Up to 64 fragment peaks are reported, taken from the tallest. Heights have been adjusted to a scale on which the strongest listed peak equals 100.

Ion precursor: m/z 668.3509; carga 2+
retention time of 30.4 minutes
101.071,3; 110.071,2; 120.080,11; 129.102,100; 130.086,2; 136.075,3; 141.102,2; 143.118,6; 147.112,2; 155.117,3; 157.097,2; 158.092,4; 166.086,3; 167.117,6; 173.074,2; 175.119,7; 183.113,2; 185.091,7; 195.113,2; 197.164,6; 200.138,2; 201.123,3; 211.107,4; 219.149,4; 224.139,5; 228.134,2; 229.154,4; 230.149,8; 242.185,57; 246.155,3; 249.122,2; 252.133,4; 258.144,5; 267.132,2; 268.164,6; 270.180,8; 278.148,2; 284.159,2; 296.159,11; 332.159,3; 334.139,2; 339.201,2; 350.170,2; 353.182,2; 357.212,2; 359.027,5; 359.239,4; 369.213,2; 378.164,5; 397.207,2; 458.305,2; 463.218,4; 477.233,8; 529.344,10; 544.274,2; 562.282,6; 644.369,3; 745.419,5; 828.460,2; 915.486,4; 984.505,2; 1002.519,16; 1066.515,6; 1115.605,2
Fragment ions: y1 +R at 175.12 | y2 +A at 246.16 | y3 +L at 359.24 | y4 +V at 458.31 | y5 +A at 529.34 | y6 +D at 644.37 | y7 +T at 745.42 | y10 +SSM(ox) at 1066.52 | b1 +(cam)-V at 157.10 | b2 +L at 270.18 | b3 +S at 357.21 | y1-NH3 at 158.09 | y8-CH4SO at 828.46 | y9-CH4SO at 915.49 | y10-CH4SO at 1002.52 | y11-CH4SO at 1115.61 | b3-H2O at 339.20 | a1 at 129.10 | a2 at 242.19 | internal LS-H2O at 183.11 | internal LS at 201.12
Proposed peptide: (cam)-VLSSM(ox)TDAVLAR, probability 0.90
Modifications: carbamidomethylation on the N-terminus and oxidation on M5; Elemental formula: C55H98N16O20S; Precursor mass error: +0.6 ppm; Cleavages seen: 10 of 11

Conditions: Digestion of the proteins employed trypsin. Fragmentation mode: HCD.